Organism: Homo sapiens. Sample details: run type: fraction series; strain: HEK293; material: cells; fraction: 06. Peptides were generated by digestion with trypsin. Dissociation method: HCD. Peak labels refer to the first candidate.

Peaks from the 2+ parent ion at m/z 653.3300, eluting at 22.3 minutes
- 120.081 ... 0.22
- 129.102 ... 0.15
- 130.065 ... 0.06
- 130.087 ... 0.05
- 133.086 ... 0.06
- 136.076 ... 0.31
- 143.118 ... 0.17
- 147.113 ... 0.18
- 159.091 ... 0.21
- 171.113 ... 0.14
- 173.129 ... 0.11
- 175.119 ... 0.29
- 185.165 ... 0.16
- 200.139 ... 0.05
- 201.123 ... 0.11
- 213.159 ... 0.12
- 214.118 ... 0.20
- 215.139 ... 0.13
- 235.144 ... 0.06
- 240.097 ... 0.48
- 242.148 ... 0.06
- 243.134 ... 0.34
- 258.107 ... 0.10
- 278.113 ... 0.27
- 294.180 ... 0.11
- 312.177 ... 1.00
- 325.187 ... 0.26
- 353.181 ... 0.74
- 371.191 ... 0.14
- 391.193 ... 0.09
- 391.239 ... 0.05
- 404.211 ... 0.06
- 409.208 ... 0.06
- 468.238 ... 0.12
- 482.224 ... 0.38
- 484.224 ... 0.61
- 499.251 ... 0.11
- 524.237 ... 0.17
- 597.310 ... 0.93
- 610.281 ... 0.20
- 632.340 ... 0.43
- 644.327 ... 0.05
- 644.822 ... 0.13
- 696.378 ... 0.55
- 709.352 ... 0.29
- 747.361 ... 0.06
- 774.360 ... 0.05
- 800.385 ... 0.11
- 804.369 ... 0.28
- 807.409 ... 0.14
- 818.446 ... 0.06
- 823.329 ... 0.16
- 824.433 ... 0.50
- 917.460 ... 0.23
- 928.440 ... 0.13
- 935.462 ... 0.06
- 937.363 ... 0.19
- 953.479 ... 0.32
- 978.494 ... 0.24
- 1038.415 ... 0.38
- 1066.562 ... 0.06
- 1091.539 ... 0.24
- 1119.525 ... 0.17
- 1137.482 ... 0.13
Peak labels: 175.119 is y1, 312.177 is y2, 484.224 is y4, 597.310 is y5, 696.378 is y6, 824.433 is y7, 953.479 is y8, 1066.562 is y9, 240.097 is b2, 353.181 is b3, 482.224 is b4, 610.281 is b5, 709.352 is b6, 807.409 is y7-NH3, 404.211 is y7-NH3++, 935.462 is y8-H2O, 468.238 is y8-H2O++, 325.187 is a3, 644.327 is parent-H2O++, 644.822 is parent-NH3++, 143.118 is internal LG-CO, 171.113 is internal LG, 185.165 is internal VL-CO, 213.159 is internal VL, 215.139 is internal LE-CO, 242.148 is internal QL, 243.134 is internal LE, 258.107 is internal EQ, 371.191 is internal QLE, 499.251 is internal QLEQ
Hits:
#1 (pyro)-QQLEQVLGDHR (99%)
Backbone bonds with an ion: 8 of 10
From protein: Spindle and centriole-associated protein 1 (SPICE1, Q8N0Z3)
Neutral mass: 1304.645 Da